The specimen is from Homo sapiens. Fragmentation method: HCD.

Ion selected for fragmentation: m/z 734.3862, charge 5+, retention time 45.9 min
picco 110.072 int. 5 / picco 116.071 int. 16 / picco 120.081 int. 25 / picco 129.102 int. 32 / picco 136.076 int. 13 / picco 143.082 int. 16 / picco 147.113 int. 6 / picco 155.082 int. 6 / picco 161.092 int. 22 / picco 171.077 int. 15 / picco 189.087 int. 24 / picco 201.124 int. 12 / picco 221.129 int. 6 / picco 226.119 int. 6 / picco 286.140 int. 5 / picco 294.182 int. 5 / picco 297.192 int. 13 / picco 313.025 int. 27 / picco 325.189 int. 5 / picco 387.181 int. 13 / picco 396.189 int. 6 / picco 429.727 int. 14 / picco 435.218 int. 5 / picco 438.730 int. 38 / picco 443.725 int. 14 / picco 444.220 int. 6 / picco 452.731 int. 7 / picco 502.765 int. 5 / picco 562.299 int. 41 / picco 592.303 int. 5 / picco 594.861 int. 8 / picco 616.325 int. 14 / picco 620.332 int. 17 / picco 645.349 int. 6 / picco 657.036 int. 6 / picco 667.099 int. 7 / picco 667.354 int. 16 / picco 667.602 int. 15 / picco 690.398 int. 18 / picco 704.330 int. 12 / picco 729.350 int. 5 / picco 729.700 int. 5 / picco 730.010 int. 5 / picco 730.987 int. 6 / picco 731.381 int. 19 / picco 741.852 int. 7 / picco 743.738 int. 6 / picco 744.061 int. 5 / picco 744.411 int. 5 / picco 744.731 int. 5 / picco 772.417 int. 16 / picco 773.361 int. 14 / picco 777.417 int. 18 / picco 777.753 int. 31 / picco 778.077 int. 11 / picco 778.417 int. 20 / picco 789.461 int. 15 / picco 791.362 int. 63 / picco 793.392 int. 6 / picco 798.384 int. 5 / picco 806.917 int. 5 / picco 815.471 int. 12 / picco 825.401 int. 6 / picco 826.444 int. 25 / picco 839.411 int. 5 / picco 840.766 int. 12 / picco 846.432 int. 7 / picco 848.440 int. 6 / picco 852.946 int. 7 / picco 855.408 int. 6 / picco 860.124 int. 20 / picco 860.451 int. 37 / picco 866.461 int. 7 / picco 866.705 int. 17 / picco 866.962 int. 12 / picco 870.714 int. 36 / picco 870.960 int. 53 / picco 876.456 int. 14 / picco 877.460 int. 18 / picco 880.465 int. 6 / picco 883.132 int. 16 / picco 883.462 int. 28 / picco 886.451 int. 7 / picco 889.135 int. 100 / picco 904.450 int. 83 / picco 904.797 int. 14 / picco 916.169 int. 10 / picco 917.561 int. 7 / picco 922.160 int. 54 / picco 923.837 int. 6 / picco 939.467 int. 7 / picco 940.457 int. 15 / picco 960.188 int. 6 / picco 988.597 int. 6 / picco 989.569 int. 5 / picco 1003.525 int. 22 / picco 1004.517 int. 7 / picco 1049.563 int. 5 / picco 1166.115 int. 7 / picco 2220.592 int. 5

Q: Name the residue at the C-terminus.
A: Lysine (K)

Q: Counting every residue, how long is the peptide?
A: It has 33 residues.

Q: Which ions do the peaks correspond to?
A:
147.113  y1+ +K
294.182  y2+ +F
562.299  y5+ +PGN
690.398  y6+ +K
789.461  y7+ +V
917.561  y8+ +K
988.597  y9+ +A
594.861  y11++ +SL
657.036  y17+++
1049.563  y18++ +E
743.738  y19+++ +M
777.417  y20+++ +T
826.444  y21+++ +F
860.124  y22+++ +T
889.135  y23+++ +S
922.160  y24+++ +V
189.087  b2+ +ST
704.330  b7+
791.362  b8+ +S
396.189  b8++
904.450  b9+ +L
452.731  b9++
1003.525  b10+ +V
129.102  y1-H2O+
171.077  b2-H2O+
773.361  b8-H2O+
387.181  b8-H2O++
886.451  b9-H2O+
443.725  b9-H2O++
444.220  b9-NH3++
161.092  a2+
876.456  a9+
730.987  prec-NH3^5
155.082  internal-PG
201.124  internal-SL
120.081  immonium F
136.076  immonium Y
777.753  y20+++ 13C
860.451  y22+++ 13C

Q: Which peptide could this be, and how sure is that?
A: STASRSNSLVSTFTMEKRGFYESLAKVKPGNFK [99%]

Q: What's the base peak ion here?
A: m/z 889.135 = y23+++; the last 23 residues (STFTMEKRGFYESLAKVKPGNFK), charge 3+.